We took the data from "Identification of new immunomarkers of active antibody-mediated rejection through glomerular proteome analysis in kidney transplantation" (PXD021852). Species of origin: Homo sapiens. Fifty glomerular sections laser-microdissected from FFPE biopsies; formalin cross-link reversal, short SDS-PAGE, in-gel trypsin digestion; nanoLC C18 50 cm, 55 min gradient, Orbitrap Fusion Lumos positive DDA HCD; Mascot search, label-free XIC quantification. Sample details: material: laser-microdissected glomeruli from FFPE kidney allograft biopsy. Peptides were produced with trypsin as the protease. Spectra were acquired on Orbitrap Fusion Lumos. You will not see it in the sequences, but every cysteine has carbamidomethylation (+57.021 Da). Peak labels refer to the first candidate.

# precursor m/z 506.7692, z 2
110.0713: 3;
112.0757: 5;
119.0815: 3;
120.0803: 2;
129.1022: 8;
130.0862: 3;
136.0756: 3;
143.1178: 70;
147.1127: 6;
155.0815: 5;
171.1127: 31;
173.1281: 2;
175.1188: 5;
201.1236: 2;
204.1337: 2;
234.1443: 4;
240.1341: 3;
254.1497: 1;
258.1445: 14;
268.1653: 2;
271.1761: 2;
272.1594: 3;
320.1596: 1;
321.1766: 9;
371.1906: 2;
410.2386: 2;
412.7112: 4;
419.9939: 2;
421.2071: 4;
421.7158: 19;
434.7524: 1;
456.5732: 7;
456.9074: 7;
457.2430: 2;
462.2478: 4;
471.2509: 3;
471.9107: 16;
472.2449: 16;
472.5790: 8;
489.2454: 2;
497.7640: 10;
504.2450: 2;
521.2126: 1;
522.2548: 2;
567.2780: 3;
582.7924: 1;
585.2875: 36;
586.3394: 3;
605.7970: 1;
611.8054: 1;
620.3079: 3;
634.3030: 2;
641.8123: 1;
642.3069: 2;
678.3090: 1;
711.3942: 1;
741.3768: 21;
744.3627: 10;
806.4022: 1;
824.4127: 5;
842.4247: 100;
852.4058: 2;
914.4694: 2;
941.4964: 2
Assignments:
129.1022: y1-18
130.0862: y1-17
136.0756: Imm-Y
143.1178: a2
147.1127: y1
171.1127: b2
173.1281: VT-28 internal
201.1236: VT internal
234.1443: y2
240.1341: TK(+27.99)-18 internal
254.1497: b3-18
258.1445: TK(+27.99) internal
272.1594: b3
320.1596: K(+27.99)Y internal
321.1766: y3
371.1906: y6^2
410.2386: b4-18
412.7112: y7-18^2
421.2071: TK(+27.99)Y internal
421.7158: y7^2
462.2478: y8-18^2
471.2509: y8^2
497.7640: prec-18^2
522.2548: TK(+27.99)YT internal
567.2780: y5-18
585.2875: y5
741.3768: y6
824.4127: y7-18
842.4247: y7
941.4964: y8
Peptide matches:
1) AVTK(+27.99)YTSSK - probable, 90%
Modifications: formylation on K4
Mass error: +0.2 ppm
Backbone bonds with an ion: 7 of 8
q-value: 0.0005